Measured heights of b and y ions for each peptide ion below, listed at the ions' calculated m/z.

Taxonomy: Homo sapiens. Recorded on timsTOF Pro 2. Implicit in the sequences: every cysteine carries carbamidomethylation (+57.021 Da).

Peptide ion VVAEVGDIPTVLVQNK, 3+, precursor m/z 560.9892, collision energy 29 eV
389.214	1000 (y3+)
399.224	343 (b4+)
449.771	794 (y8++)
488.283	548 (y4+)
601.367	945 (y5+)
670.341	425 (b7+)
700.435	151 (y6+)
783.425	658 (b8+)
801.483	137 (y7+)
880.477	343 (b9+)
898.536	493 (y8+)
981.525	973 (b10+)

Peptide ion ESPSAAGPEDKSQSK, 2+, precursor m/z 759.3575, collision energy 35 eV
449.235	1000 (y4+)
543.241	754 (b6+)
692.357	554 (y6+)
918.453	308 (y8+)
975.474	785 (y9+)
1046.511	400 (y10+)
1117.548	646 (y11+)
1204.580	477 (y12+)

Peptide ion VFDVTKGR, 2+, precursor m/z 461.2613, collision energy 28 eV
232.140	168 (y2+)
360.235	207 (y3+)
362.171	189 (b3+)
461.239	406 (b4+)
461.283	296 (y4+)
560.352	434 (y5+)
562.287	69 (b5+)
675.378	1000 (y6+)
690.382	107 (b6+)
822.447	505 (y7+)

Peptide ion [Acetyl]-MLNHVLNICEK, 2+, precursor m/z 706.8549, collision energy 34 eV
276.155	452 (y2+)
287.142	398 (b2+)
401.185	60 (b3+)
663.313	506 (y5+)
875.466	367 (y7+)
977.524	139 (b8+)
1012.524	850 (y8+)
1126.567	1000 (y9+)
1137.554	265 (b9+)

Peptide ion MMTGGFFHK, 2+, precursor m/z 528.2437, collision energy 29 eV
263.088	125 (b2+)
284.172	177 (y2+)
364.136	70 (b3+)
431.240	116 (y3+)
478.179	59 (b5+)
578.309	30 (y4+)
625.247	85 (b6+)
635.330	144 (y5+)
692.352	317 (y6+)
772.316	30 (b7+)
793.399	1000 (y7+)
909.375	56 (b8+)
924.440	156 (y8+)

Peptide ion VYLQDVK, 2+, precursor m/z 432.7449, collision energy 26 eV
263.139	16 (b2+)
361.208	70 (y3+)
376.223	99 (b3+)
489.267	587 (y4+)
504.282	117 (b4+)
602.351	1000 (y5+)
619.309	96 (b5+)
765.414	877 (y6+)

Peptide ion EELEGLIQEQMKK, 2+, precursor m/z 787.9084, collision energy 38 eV
259.092	614 (b2+)
372.177	639 (b3+)
406.248	639 (y3+)
501.219	518 (b4+)
534.307	434 (y4+)
558.241	699 (b5+)
663.349	735 (y5+)
671.325	518 (b6+)
784.409	940 (b7+)
791.408	687 (y6+)
904.492	832 (y7+)
912.467	855 (b8+)
1017.576	385 (y8+)
1041.510	590 (b9+)
1074.598	1000 (y9+)
1203.640	482 (y10+)
1300.609	518 (b11+)
1316.724	120 (y11+)

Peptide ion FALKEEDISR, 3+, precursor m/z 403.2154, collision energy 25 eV
262.151	297 (y2+)
332.197	448 (b3+)
438.725	471 (y7++)
490.262	320 (y4+)
495.267	390 (y8++)
530.785	262 (y9++)
589.334	419 (b5+)
619.305	279 (y5+)
748.347	1000 (y6+)
833.404	419 (b7+)
876.442	407 (y7+)
989.526	58 (y8+)

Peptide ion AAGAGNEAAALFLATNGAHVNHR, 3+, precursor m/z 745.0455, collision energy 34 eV
503.252	1000 (y9++)
668.847	616 (y12++)
733.385	747 (y6+)
904.450	121 (y8+)
904.458	121 (b20++)
1005.497	660 (y9+)
1030.009	670 (b22++)
1228.632	725 (b14+)